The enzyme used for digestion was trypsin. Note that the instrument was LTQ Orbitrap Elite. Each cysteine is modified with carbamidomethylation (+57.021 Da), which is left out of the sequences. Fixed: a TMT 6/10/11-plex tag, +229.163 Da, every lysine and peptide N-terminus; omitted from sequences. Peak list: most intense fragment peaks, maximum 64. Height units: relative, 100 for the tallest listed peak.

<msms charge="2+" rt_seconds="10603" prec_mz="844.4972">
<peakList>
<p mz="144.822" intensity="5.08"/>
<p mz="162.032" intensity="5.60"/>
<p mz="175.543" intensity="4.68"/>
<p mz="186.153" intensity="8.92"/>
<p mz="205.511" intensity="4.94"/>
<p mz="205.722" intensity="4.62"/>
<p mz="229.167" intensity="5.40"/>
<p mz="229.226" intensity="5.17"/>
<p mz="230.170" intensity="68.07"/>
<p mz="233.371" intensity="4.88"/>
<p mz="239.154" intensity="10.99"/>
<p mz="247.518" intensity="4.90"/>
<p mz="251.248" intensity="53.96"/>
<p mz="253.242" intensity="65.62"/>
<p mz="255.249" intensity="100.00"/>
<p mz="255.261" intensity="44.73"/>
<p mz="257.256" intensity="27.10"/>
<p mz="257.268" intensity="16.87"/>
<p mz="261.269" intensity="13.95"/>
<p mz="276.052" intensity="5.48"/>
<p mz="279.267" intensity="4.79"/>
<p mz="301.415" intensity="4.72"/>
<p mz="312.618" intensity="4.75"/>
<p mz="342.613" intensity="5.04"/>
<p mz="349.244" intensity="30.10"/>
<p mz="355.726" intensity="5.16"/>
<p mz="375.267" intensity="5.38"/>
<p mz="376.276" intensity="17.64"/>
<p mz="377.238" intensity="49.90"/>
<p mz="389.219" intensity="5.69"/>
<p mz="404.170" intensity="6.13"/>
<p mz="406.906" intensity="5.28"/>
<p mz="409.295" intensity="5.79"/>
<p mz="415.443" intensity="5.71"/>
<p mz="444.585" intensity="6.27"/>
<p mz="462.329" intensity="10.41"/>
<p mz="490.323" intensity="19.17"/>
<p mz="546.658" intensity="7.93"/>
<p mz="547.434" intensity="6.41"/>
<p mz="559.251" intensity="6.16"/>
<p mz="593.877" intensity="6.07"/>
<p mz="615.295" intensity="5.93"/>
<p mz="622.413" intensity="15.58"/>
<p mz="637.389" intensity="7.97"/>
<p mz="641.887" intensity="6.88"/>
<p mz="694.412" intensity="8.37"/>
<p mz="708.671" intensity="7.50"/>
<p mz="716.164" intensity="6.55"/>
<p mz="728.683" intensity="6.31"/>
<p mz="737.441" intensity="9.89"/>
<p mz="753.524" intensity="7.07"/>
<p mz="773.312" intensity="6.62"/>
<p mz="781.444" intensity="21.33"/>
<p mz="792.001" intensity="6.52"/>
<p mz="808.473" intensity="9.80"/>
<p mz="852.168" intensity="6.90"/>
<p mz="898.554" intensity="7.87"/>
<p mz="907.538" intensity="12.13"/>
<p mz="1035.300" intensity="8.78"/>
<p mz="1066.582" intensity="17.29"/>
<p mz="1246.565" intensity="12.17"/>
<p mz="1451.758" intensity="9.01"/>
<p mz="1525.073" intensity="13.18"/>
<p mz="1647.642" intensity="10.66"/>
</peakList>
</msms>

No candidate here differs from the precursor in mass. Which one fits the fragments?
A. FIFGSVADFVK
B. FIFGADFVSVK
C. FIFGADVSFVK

Answer: A
Matched b and y ions stand at 11 for A, 5 for B and 7 for C.

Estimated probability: 99%
Peak assignments: 230.170 = intact tag, 349.244 = a1, 376.276 = y1, 377.238 = b1, 462.329 = a2, 490.323 = b2, 622.413 = y3, 637.389 = b3, 694.412 = b4, 737.441 = y4, 781.444 = b5, 808.473 = y5, 907.538 = y6, 1066.582 = b8